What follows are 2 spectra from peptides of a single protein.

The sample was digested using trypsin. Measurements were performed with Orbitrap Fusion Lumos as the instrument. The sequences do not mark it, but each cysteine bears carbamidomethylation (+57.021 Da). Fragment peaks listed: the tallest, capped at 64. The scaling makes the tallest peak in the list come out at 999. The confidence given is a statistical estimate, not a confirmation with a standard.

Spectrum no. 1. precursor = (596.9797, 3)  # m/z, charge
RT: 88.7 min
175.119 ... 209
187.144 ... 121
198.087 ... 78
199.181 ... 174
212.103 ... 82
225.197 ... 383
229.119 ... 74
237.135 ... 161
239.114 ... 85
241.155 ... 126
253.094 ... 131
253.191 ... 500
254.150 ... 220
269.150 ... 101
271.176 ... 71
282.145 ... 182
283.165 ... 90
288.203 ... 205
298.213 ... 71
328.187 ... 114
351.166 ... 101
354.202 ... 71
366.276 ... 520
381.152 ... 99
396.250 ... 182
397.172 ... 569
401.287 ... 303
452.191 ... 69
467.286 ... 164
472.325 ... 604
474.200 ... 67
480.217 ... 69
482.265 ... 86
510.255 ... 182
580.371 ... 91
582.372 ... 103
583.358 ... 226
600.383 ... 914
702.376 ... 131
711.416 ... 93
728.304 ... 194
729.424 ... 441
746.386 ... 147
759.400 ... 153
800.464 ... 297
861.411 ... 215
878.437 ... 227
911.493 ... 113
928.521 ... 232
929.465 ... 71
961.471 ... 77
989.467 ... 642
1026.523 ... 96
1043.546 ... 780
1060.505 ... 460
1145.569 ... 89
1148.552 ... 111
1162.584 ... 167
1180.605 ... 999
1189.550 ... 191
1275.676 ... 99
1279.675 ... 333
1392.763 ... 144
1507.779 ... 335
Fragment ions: 175.119: y1+ +R, 288.203: y2+ +L, 401.287: y3+ +I, 472.325: y4+ +A, 600.383: y5+ +Q, 729.424: y6+ +E, 800.464: y7+ +A, 928.521: y8+ +Q, 1043.546: y9+ +D, 1180.605: y10+ +H, 1279.675: y11+ +V, 1392.763: y12+ +L, 1507.779: y13+ +D, 282.145: b3+ +[-17.0265]-QGI, 397.172: b4+ +D, 510.255: b5+ +L, 746.386: b7+ +VH, 861.411: b8+ +D, 989.467: b9+ +Q, 1060.505: b10+ +A, 1189.550: b11+ +E, 271.176: y2-NH3+, 583.358: y5-NH3+, 711.416: y6-H2O+, 911.493: y8-NH3+, 1026.523: y9-NH3+, 254.150: a3+, 961.471: a9+, 229.119: ID internal, 237.135: VH internal, 253.094: HD internal, 298.213: AIL internal, 328.187: DLV internal, 381.152: HDQ internal, 452.191: HDQA internal, 480.217: VHDQ internal
Top candidate: [-17.0265]-QGIDLVHDQAEQAILR - 99%

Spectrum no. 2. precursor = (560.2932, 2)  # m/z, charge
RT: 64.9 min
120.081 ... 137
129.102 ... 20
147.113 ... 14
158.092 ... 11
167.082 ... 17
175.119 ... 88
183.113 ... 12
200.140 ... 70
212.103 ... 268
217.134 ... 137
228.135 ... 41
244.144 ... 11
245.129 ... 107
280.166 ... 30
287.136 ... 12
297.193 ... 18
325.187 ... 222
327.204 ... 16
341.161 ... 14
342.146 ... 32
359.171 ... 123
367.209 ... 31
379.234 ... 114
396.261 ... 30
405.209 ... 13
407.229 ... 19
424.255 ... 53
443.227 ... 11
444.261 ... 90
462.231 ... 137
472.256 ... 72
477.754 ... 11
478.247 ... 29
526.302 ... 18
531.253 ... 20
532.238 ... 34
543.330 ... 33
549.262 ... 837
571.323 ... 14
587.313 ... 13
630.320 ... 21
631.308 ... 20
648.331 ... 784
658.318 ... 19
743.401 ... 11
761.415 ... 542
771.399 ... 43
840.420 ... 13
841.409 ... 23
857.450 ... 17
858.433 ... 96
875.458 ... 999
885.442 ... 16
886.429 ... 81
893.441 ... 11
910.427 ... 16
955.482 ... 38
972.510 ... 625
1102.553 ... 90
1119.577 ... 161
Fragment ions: 175.119: y1+ +R, 405.209: y3+ +TE, 462.231: y4+ +G, 549.262: y5+ +S, 648.331: y6+ +V, 761.415: y7+ +L, 875.458: y8+ +N, 972.510: y9+ +P, 245.129: b2+ +FP, 359.171: b3+ +N, 472.256: b4+ +L, 571.323: b5+ +V, 158.092: y1-NH3+, 287.136: y2-NH3+, 531.253: y5-H2O+, 532.238: y5-NH3+, 630.320: y6-H2O+, 631.308: y6-NH3+, 743.401: y7-H2O+, 857.450: y8-H2O+, 858.433: y8-NH3+, 955.482: y9-NH3+, 477.754: y9-H2O++, 478.247: y9-NH3++, 341.161: b3-H2O+, 342.146: b3-NH3+, 217.134: a2+, 444.261: a4+, 543.330: a5+, 1119.577: precursor+, 200.140: NL-CO internal, 212.103: PN internal, 228.135: NL internal, 325.187: PNL internal, 327.204: NLV internal, 424.255: PNLV internal, 120.081: immonium F
Top candidate: FPNLVSGTER - 99%

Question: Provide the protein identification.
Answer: Tektin (g.23911, A0A1B6GN08, Cuerna arida).

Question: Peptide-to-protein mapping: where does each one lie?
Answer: FPNLVSGTER (87-96), QGIDLVHDQAEQAILR (222-237).

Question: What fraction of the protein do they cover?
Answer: 26 of 504 residues, which is 5%.